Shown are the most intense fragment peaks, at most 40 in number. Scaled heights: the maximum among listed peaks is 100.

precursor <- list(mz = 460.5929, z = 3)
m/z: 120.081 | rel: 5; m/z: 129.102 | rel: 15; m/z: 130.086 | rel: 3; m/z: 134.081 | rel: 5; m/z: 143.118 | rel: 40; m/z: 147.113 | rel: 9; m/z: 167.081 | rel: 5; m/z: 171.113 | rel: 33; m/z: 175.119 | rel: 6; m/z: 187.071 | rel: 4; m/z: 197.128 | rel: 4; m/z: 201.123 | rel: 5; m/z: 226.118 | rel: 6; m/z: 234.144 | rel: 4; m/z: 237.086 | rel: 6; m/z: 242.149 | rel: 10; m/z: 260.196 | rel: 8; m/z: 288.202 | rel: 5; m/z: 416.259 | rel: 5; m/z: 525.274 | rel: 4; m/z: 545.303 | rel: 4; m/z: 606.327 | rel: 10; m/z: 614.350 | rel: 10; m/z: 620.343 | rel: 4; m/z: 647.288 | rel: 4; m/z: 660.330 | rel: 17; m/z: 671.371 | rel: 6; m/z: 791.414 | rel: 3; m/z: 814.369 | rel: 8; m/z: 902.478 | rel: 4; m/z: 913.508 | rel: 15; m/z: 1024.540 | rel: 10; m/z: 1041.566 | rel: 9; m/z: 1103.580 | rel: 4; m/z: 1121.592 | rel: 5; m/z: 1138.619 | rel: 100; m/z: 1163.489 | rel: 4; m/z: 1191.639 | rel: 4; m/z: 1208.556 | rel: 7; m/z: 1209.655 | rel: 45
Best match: GLAPQNK[+57.0215]PELQK [40%] / GLAPQNKPE[+57.0215]LQK [30%]
These differ only in where the modification sits.
Fragment annotation (top candidate): y9 1138.62 | y10 1209.66 | a2 143.12 | b2 171.11 | y1-H2O 129.10 | y7 913.51 | y8-NH3 1024.54 | y5 614.35 | b3 242.15 | y8 1041.57 | y1 147.11 | internal PQ 226.12 | y9-NH3 1121.59 | y10-H2O 1191.64 | internal PQNK[+57.0215] 525.27 | y1-NH3 130.09

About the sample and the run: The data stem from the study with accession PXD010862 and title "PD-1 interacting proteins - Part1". Sample origin: Mus musculus. Experimental condition: material: CD4+ effector T cells; extract: Strep-Tactin affinity purification of PD-1 complexes. Proteolytic enzyme: trypsin. Instrument of acquisition: Orbitrap Fusion Lumos. Note that fragments of known charge are reported as if singly charged.